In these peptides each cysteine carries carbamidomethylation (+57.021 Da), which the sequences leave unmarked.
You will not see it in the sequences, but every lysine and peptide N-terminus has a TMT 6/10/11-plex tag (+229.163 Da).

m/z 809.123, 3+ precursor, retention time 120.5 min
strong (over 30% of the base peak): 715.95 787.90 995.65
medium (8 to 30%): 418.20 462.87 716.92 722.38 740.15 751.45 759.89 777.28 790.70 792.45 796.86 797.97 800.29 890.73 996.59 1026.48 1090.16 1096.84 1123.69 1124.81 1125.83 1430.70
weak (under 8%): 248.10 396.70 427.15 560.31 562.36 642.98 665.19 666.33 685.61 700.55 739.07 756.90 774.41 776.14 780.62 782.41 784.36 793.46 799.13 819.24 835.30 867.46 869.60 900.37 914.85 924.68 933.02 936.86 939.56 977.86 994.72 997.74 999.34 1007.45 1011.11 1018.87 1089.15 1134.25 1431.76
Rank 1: AAAPLSIAAPPLPAYPPAHSQR (fairly high, 90%)
Monoisotopic mass: 2424.3481 Da | Share of listed intensity explained: 44% | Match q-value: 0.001 | Protein: Actin remodeling regulator NHS (NHS, Q6T4R5) | Protein positions: 252-273 | Precursor neutral mass: 2424.347 Da | Order not fixed by the main ion series: A1-A8, P10-L12, A14-Y15, P16-R22
Peak labels: 396.70: y7^2; 462.87: b8^2; 642.98: b12-18^2; 700.55: b13^2; 715.95: y13^2; 722.38: b6-18; 751.45: y14^2; 774.41: y7-18; 792.45: y7; 793.46: y7+i; 924.68: b8; 995.65: b9; 996.59: b9+i; 1026.48: y9; 1123.69: y10; 1124.81: y10+i; 1430.70: y13; 1431.76: y13+i

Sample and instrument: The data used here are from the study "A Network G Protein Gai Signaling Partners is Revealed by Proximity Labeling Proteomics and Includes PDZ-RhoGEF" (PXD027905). Organism: Homo sapiens. Protease used: trypsin. Instrument: Orbitrap Fusion, CID. Fragment masses are of low resolution, good to about 0.5 m/z.